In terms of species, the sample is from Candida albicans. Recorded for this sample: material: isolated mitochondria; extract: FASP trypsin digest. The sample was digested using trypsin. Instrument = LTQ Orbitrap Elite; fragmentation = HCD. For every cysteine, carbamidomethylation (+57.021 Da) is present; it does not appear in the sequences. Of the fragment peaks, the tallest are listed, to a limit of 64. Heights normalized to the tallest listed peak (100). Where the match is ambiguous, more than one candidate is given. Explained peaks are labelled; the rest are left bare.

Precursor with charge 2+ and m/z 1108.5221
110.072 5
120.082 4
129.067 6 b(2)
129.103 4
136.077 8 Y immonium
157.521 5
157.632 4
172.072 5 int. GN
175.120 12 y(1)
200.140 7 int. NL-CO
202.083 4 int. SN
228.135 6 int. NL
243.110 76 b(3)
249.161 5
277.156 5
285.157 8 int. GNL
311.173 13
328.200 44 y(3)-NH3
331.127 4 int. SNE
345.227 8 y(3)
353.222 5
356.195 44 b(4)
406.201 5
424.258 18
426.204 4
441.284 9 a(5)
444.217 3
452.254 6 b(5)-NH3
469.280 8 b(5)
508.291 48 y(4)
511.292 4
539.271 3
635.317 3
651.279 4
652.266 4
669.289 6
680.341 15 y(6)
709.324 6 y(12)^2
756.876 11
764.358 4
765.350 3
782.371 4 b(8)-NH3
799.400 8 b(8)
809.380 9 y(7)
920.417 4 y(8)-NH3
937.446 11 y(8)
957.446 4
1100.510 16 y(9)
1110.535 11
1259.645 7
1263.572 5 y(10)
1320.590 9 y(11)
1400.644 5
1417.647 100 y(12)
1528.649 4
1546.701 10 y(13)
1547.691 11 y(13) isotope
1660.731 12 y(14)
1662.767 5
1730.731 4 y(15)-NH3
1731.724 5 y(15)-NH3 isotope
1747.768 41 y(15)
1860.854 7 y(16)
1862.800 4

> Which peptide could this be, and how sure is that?
- AGNLISNEPGYYQEGDYGIR, firm, 99%